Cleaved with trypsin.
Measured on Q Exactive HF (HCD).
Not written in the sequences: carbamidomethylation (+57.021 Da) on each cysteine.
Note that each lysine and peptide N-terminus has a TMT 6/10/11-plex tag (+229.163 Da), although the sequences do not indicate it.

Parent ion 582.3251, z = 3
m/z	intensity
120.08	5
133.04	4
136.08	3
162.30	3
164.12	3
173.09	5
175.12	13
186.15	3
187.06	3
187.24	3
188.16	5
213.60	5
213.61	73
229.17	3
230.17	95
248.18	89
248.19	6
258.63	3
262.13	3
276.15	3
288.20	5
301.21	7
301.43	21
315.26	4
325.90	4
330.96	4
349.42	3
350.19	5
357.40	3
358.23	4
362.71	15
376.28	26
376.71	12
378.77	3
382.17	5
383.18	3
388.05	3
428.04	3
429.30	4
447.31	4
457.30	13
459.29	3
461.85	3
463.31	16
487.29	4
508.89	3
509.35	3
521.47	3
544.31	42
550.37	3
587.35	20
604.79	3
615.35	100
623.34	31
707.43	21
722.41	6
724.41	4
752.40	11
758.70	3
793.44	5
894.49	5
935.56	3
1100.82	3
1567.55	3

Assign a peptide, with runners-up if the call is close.
* AWGAHVTAVCSK - 0.99

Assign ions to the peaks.
133.04 [Imm-C(cam)]; 230.17 [cleaved tag]; 301.21 [b1]; 376.28 [y1]; 376.71 [b5(2+)]; 459.29 [a2]; 463.31 [y2]; 487.29 [b2]; 544.31 [b3]; 587.35 [a4]; 615.35 [b4]; 623.34 [y3]; 722.41 [y4]; 724.41 [a5]; 752.40 [b5]; 793.44 [y5]; 894.49 [y6]

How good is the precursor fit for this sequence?
Compared with the calculated m/z (582.3238), the error amounts to +2.2 ppm.

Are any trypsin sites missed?
It has none.